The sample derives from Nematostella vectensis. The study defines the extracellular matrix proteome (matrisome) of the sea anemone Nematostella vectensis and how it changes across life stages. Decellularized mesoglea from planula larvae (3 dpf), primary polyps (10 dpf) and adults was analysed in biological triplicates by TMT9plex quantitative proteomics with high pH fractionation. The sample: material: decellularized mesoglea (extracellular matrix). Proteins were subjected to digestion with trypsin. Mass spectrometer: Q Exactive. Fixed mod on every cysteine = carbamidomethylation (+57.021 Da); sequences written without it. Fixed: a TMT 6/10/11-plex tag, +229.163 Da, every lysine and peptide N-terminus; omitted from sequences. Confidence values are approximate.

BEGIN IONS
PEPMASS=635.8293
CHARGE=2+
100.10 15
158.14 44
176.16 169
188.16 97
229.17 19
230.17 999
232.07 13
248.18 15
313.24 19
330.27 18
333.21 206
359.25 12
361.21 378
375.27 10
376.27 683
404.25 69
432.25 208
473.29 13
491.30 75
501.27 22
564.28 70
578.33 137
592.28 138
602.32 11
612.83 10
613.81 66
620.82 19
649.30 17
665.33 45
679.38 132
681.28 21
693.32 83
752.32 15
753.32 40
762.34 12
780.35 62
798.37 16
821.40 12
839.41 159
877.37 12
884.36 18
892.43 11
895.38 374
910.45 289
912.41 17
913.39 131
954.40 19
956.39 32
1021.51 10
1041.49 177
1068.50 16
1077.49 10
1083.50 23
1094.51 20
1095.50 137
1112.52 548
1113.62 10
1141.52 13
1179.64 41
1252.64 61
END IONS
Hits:
  MACTSDK: secure
Calculated monoisotopic mass: 1269.6463 Da
Precursor mass error: -1.8 ppm
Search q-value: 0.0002
Source protein: Uncharacterized protein (NEMVEDRAFT_v1g54197, A7SB26)
Residues: 114-120
Peak identities: 230.17 = cleaved tag, 232.07 = int. AC, 333.21 = a1, 359.25 = y1-NH3, 361.21 = b1, 376.27 = y1, 404.25 = a2, 432.25 = b2, 473.29 = y2-H2O, 491.30 = y2, 564.28 = a3, 578.33 = y3, 592.28 = b3, 665.33 = a4, 679.38 = y4, 693.32 = b4, 762.34 = b5-H2O, 780.35 = b5, 821.40 = y5-H2O, 839.41 = y5, 877.37 = b6-H2O, 892.43 = y6-H2O, 895.38 = b6, 910.45 = y6